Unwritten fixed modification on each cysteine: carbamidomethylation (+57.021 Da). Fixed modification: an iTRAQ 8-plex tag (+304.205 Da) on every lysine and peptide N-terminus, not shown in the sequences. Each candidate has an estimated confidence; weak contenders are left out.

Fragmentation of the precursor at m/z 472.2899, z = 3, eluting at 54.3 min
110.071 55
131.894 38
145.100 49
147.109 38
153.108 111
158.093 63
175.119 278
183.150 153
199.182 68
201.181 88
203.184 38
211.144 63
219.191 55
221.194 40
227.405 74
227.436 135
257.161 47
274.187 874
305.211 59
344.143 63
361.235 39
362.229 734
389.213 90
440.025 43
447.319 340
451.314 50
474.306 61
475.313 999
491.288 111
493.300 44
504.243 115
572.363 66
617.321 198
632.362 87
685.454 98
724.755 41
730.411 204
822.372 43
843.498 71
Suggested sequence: GLPILLDDVR 99%
PTMs: only the fixed ones
Precursor mass error: -1.4 ppm
Explained intensity: 78%
Cleavages seen: 9 of 9
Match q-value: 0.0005
Source protein: HHIP like 1 (HHIPL1, A0A452DS15)
Protein positions: 740-749
Protein's organism: Capra hircus
Residues the ladder does not order: none
Identified fragments: 175.119 = y1+; 274.187 = y2+; 389.213 = y3+; 504.243 = y4+; 617.321 = y5+; 730.411 = y6+; 843.498 = y7+; 362.229 = b1+; 475.313 = b2+; 572.363 = b3+; 685.454 = b4+; 158.093 = y1-NH3+; 257.161 = y2-NH3+; 447.319 = a2+; 183.150 = int(LP-CO); 211.144 = int(LP); 344.143 = int(LDD); 305.211 = whole tag

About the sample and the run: Sample from Capra hircus. The sample: strain: Anhui white goat; material: ovary; itraq mix: prepubertal and pubertal ovaries. The protease here was trypsin. Instrument for these spectra: Q Exactive HF.